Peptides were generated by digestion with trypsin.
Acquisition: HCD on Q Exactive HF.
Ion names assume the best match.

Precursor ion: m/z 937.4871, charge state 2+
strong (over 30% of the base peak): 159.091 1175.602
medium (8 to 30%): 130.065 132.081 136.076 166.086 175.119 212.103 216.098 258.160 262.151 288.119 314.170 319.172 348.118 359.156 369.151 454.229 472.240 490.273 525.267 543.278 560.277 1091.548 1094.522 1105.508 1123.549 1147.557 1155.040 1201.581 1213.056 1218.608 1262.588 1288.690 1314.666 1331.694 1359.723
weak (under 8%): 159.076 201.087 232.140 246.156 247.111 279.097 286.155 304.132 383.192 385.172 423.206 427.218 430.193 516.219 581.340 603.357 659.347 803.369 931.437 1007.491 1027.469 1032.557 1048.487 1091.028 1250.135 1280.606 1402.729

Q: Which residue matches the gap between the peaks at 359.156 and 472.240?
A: Delta = 113.084; match: leucine or isoleucine (L/I) (residue mass 113.084).

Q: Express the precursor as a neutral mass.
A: 1872.960 Da. Working: subtract the proton mass 1.00728 from the m/z, then multiply by 2.

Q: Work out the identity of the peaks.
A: 175.119 -> y(1) +R, 232.140 -> y(2) +G, 319.172 -> y(3) +S, 490.273 -> y(4) +K(carb), 603.357 -> y(5) +L, 1218.608 -> y(11), 1331.694 -> y(12) +L, 1402.729 -> y(13) +A, 159.076 -> b(2) +AS, 359.156 -> b(4) +AE, 472.240 -> b(5) +L, 543.278 -> b(6) +A, 1201.581 -> y(11)-NH3, 1314.666 -> y(12)-NH3, 212.103 -> b(3)-H2O, 454.229 -> b(5)-H2O, 525.267 -> b(6)-H2O, 288.119 -> internal SAE, 314.170 -> internal AEL, 430.193 -> internal NSEV

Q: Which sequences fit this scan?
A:
1) ASAELALGENSEVLK(carb)SGR, 0.90

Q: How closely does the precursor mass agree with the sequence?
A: Error in ppm: +2.9 (calculated m/z 937.4843).

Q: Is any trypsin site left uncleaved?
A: No.

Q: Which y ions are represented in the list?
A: y1, y2, y3, y4, y5, y11, y12 and y13.

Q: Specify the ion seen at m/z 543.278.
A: The peak at m/z 543.278 is assigned to b(6), which represents the first 6 residues (ASAELA), charge 1+.